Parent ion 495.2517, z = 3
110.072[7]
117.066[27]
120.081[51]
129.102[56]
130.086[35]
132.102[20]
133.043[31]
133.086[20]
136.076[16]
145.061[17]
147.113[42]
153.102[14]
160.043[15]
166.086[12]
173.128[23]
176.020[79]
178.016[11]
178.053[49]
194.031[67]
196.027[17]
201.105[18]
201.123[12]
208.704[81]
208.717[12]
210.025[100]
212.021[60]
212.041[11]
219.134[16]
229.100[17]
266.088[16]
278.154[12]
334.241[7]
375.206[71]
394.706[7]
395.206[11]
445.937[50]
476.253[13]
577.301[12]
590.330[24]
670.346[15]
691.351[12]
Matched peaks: 117.066 [a2]; 120.081 [imm(F)]; 129.102 [y1-H2O]; 130.086 [y1-NH3]; 133.043 [imm(C(cam))]; 145.061 [b2]; 147.113 [y1]; 278.154 [y2]; 375.206 [y3]; 476.253 [y4]; 577.301 [y5]; 590.330 [y10++]; 670.346 [y11++]
Proposed peptide: GSC[+57.0215]VRFTVTTPMK (prob. 99%)
PTMs: carbamidomethylation on C3 | Formula: C63H106N18O19S2 | Theoretical neutral mass: 1482.7323 Da | Share of listed intensity explained: 34% | Bond coverage: 7 of 12 | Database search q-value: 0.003 | From protein: VWFA domain-containing protein (BOX15_Mlig022224g1, A0A267GJ37) | Location: 2127-2139 | Neutral mass: 1482.733 Da

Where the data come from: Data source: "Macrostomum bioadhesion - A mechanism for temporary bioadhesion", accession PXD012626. The sample analysed here came from Macrostomum lignano. Recorded for this sample: strain: DV1; material: adhesive footprints. The sample was digested using trypsin. Mass spectrometer Q Exactive, fragmentation HCD.